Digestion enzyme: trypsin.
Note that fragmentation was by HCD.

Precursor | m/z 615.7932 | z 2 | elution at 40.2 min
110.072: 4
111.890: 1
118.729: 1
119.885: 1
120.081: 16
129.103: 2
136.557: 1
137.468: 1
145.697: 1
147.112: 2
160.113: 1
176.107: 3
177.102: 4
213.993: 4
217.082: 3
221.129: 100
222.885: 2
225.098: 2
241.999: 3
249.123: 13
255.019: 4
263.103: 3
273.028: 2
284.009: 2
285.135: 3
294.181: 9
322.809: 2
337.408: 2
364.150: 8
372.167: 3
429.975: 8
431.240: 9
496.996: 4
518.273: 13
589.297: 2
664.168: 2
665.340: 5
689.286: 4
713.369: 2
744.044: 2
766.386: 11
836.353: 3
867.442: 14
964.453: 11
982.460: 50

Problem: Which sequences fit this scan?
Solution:
1) TFDTTFSHFK (99%)

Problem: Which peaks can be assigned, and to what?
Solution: 221.129 -> a2; 982.460 -> y8; 120.081 -> F immonium; 867.442 -> y7; 518.273 -> y4; 249.123 -> b2; 766.386 -> y6; 964.453 -> y8-H2O; 431.240 -> y3; 294.181 -> y2; 364.150 -> b3; 665.340 -> y5; 110.072 -> H immonium; 263.103 -> FD internal; 372.167 -> FSH internal; 285.135 -> HF internal; 217.082 -> DT internal; 129.103 -> y1-H2O; 225.098 -> SH internal; 147.112 -> y1

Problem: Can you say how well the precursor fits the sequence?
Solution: The theoretical m/z is 615.7931, which gives an error of +0.1 ppm.

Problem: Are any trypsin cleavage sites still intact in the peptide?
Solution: The peptide contains none.

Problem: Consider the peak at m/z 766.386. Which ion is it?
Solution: m/z: 766.386 | Ion: y6 | Description: the last 6 residues (TFSHFK), charge 1+